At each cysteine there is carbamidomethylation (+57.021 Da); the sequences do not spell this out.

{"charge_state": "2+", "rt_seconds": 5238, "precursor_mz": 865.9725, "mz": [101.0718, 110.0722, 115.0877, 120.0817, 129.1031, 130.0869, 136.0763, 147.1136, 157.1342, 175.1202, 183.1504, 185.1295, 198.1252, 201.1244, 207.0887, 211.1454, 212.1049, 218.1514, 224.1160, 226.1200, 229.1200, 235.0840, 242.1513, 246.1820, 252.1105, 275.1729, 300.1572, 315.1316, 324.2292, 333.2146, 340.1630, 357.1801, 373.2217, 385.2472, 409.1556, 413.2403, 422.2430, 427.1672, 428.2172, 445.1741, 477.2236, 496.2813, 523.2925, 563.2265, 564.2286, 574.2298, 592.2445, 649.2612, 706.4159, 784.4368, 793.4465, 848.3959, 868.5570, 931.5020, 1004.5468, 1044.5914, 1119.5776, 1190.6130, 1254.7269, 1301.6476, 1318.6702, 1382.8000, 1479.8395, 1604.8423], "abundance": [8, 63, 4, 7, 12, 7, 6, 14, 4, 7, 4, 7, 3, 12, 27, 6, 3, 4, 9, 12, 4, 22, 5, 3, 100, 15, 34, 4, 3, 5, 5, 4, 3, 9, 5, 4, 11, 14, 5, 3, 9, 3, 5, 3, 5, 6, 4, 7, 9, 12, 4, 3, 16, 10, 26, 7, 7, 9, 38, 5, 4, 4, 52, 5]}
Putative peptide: HNPQPIIFPLSNPTR
Confidence: 99%
Alternative assignments: -
Chemical formula: C79H123N23O21 | Share of listed intensity explained: 55% | Bond coverage: 8 of 14 | Protein's organism: Candida albicans | Order taken from the database: H1-N2, P5-I6, P9-N12, P13-T14
Assigned peaks:
mz,ion
175.1202,y1
373.2217,y3
784.4368,y7
931.5020,y8
1044.5914,y9
1254.7269,y11
1382.8000,y12
1479.8395,y13
252.1105,b2
477.2236,b4
235.0840,b2-NH3
224.1160,a2
183.1504,int PI-CO
198.1252,int PQ-CO
201.1244,int LS
211.1454,int PI
212.1049,int NP
226.1200,int PQ
324.2292,int PII
340.1630,int NPQ
101.0718,immonium Q
110.0722,immonium H
120.0817,immonium F
Looks chimeric with: LADIQADPNSPLYSVK, charge 2, m/z 865.96; its peaks: y1 147.1136, b2 185.1295, y2 246.1820, b3 300.1572, y3 333.2146, b4 413.2403, y4 496.2813, y6 706.4159, y7 793.4465, y9 1004.5468, y10 1119.5776, y11 1190.6130, y12 1318.6702

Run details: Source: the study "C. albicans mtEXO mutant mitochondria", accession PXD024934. The specimen is from Candida albicans. Recorded for this sample: material: isolated mitochondria; extract: FASP trypsin digest. Digested with trypsin. MS instrument: LTQ Orbitrap Elite | fragmentation: HCD.